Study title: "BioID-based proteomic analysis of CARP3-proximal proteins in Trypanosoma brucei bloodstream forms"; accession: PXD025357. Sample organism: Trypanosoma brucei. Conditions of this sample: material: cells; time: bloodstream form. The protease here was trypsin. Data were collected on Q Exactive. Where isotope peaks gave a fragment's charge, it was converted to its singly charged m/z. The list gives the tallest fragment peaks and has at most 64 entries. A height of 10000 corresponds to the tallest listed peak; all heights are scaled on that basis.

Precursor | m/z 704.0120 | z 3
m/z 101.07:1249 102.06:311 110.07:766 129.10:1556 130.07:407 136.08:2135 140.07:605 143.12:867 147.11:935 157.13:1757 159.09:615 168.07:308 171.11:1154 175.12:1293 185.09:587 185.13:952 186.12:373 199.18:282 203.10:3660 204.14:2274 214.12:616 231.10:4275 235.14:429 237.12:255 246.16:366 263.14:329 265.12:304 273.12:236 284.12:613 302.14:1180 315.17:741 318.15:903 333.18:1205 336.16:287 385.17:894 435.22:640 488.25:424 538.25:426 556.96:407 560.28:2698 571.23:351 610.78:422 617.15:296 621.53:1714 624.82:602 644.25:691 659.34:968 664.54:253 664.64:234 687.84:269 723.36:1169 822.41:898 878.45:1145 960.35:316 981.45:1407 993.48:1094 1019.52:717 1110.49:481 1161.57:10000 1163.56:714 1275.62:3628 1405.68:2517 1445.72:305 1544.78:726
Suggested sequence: TEATYVAVNPADC[+57.0215]NTTVKR (99%)
Chemical formula: C88H144N26O32S; Calculated mass: 2109.0161 Da; Intensity explained: 55%; Backbone bonds with an ion: 10 of 18; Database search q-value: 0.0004; Protein's organism: Trypanosoma brucei; Observed mass: 2109.014 Da
Assignments:
  102.06 immonium E
  136.08 immonium Y
  143.12 internal VA-CO
  171.11 internal VA
  175.12 y(1)
  186.12 internal VN-CO
  203.10 a(2)
  214.12 internal VN
  231.10 b(2)
  235.14 internal YV-CO
  237.12 internal TY-CO
  263.14 internal YV
  265.12 internal TY
  284.12 b(3)-H2O
  302.14 b(3)
  318.15 internal ATY-H2O
  336.16 internal ATY
  385.17 b(4)-H2O
  435.22 internal ATYV
  687.84 y(12)^2
  723.36 y(13)^2
  878.45 y(7)
  993.48 y(8)
  1161.57 y(10)
  1275.62 y(11)
  1445.72 y(13)
  1544.78 y(14)